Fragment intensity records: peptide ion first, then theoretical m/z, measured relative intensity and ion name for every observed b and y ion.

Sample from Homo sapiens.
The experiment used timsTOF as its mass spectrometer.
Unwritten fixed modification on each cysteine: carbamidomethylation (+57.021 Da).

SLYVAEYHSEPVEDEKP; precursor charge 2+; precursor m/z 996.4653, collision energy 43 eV
364.187 94 b3
373.208 59 y3
463.255 59 b4
488.235 100 y4
534.292 77 b5
617.278 43 y5
663.335 78 b6
813.399 69 y7
826.398 55 b7
963.457 57 b8
1029.474 82 y9
1050.489 64 b9
1166.532 40 y10
1179.532 36 b10
1375.653 43 b12
1504.695 65 b13
1619.722 36 b14

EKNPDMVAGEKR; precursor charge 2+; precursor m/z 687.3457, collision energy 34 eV
303.214 49 y2
372.188 100 b3
560.315 43 y5
584.267 77 b5
659.383 28 y6
790.424 54 y7
814.376 65 b7
885.413 37 b8
905.451 28 y8
1002.504 56 y9
1116.547 65 y10

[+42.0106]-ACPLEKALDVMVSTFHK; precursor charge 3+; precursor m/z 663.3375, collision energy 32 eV
274.086 75 b2
425.218 66 y7 2+
431.240 30 y3
484.222 21 b4
520.758 23 b9 2+
532.288 34 y4
570.292 53 b10 2+
613.265 19 b5
619.320 51 y5
635.812 60 b11 2+
718.388 40 y6
809.437 100 y14 2+
812.397 24 b7
849.429 33 y7
857.963 38 y15 2+
925.481 27 b8
937.979 36 y16 2+
1040.508 40 b9
1063.524 16 y9
1139.577 55 b10
1270.617 19 b11
1375.740 22 y12

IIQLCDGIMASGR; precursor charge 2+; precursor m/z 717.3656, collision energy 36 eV
227.175 22 b2
319.172 26 y3
355.234 26 b3
390.210 31 y4
468.318 15 b4
521.250 42 y5
628.349 17 b5
634.334 11 y6
691.356 35 y7
743.376 8 b6
800.397 15 b7
806.383 100 y8
913.481 12 b8
966.413 67 y9
1044.522 18 b9
1079.497 10 y10
1207.556 51 y11

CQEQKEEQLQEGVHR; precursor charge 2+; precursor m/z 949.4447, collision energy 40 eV
289.096 100 b2
411.246 53 y3
674.293 31 b5
725.369 30 y6
803.335 57 b6
838.453 60 y7
966.512 55 y8
1095.554 47 y9
1224.597 35 y10

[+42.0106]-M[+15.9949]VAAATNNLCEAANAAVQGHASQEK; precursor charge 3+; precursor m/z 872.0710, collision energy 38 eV
563.286 100 y11 2+
699.342 63 y6
756.363 36 y7
884.422 43 y8
983.490 32 y9
1054.528 42 y10
1056.990 73 y20 2+

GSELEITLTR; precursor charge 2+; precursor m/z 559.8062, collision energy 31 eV
274.103 33 b3
276.167 20 y2
387.187 32 b4
389.251 6 y3
490.298 50 y4
516.230 21 b5
603.382 100 y5
629.314 6 b6
730.362 15 b7
732.425 47 y6
843.446 14 b8
845.509 22 y7
974.552 27 y8

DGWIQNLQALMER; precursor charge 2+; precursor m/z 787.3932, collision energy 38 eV
304.162 75 y2
359.135 76 b3
435.202 40 y3
472.219 66 b4
548.286 36 y4
600.278 71 b5
619.323 56 y5
714.321 31 b6
747.382 49 y6
827.405 55 b7
860.466 34 y7
955.463 100 b8
974.509 60 y8
1102.567 24 y9
1139.584 38 b10
1215.651 26 y10

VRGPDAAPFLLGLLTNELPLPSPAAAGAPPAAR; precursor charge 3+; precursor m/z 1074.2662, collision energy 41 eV
414.246 14 y4
511.299 28 y5
567.307 24 y13 2+
582.336 27 y6
597.835 22 b12 2+
639.357 22 y7
667.352 13 b7
672.375 24 y15 2+
710.394 35 y8
728.917 35 y16 2+
761.443 15 b15 2+
781.432 16 y9
882.986 66 b17 2+
939.528 100 b18 2+
1044.596 38 b20 2+
1133.606 21 y13
1136.639 17 b22 2+
1137.641 21 b11
1155.663 15 y24 2+
1307.747 8 b13
1343.743 27 y15
1355.750 37 b28 2+
1456.827 18 y16
1523.840 32 b32 2+

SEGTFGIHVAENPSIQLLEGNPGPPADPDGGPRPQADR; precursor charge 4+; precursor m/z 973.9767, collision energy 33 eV
477.249 22 y9 2+
583.289 55 y11 2+
692.325 23 b7
713.833 18 b14 2+
770.376 47 b15 2+
773.374 49 y15 2+
801.885 38 y16 2+
834.405 26 b16 2+
850.411 100 y17 2+
890.947 53 b17 2+
907.432 34 y18 2+
935.943 41 y19 2+
947.489 32 b18 2+
999.489 18 b10
1000.464 51 y20 2+
1012.010 34 b19 2+
1040.521 22 b20 2+
1057.006 15 y21 2+
1097.542 32 b21 2+
1113.549 22 y22 2+
1165.571 37 y11
1174.579 39 b23 2+
1177.578 41 y23 2+
1364.664 24 b27 2+

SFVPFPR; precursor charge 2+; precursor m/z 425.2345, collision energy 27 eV
235.108 25 b2
272.172 20 y2
334.176 16 b3
419.240 8 y3
516.293 100 y4
615.361 22 y5
762.430 10 y6